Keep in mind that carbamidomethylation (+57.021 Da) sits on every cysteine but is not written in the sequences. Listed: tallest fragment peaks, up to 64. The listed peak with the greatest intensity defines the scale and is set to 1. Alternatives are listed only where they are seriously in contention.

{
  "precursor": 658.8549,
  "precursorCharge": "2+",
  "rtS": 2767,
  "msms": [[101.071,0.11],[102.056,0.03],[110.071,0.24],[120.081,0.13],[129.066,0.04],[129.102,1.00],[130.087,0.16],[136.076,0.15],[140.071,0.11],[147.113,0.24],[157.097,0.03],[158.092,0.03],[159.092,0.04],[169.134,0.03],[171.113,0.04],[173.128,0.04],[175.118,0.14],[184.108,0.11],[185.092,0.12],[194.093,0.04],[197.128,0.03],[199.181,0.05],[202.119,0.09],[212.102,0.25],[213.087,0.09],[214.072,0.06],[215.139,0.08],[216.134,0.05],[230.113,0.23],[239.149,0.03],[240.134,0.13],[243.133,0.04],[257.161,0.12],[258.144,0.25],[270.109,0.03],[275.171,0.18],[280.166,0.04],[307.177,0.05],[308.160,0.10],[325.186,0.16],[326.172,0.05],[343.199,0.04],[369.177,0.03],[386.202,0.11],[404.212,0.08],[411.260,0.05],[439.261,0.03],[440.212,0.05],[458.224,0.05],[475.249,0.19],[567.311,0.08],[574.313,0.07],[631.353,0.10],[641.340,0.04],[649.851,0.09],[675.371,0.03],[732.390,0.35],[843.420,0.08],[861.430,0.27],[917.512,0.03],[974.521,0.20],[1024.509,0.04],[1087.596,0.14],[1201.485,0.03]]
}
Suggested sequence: QTLLEGTVAEQK - almost certain
Calculated mass: 1315.6983 Da | Share of listed intensity explained: 70% | Bond coverage: 10 of 11 | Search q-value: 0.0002 | Observed mass: 1315.695 Da | Order not shown by the fragments: Q1-T2
What each peak is: 101.071 -> a1, 102.056 -> imm(E), 129.102 -> y1-H2O, 130.087 -> y1-NH3, 147.113 -> y1, 171.113 -> internal VA, 197.128 -> internal TL-H2O, 202.119 -> a2, 212.102 -> b2-H2O, 213.087 -> b2-NH3, 215.139 -> internal TL, 230.113 -> b2, 243.133 -> internal LE, 257.161 -> y2-H2O, 258.144 -> y2-NH3, 275.171 -> y2, 325.186 -> b3-H2O, 326.172 -> b3-NH3, 343.199 -> b3, 386.202 -> y3-H2O, 404.212 -> y3, 439.261 -> b4-NH3, 458.224 -> y4-NH3, 475.249 -> y4, 567.311 -> b5-H2O, 574.313 -> y5, 649.851 -> prec-H2O++, 675.371 -> y6, 732.390 -> y7, 843.420 -> y8-H2O, 861.430 -> y8, 974.521 -> y9, 1087.596 -> y10

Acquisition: The sample material stems from Dreissena polymorpha. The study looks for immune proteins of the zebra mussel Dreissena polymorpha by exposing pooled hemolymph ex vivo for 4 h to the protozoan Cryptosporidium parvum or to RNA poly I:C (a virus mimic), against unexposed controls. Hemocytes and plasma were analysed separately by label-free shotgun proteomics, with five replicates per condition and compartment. Protease: trypsin. The measurements were made on Q Exactive HF.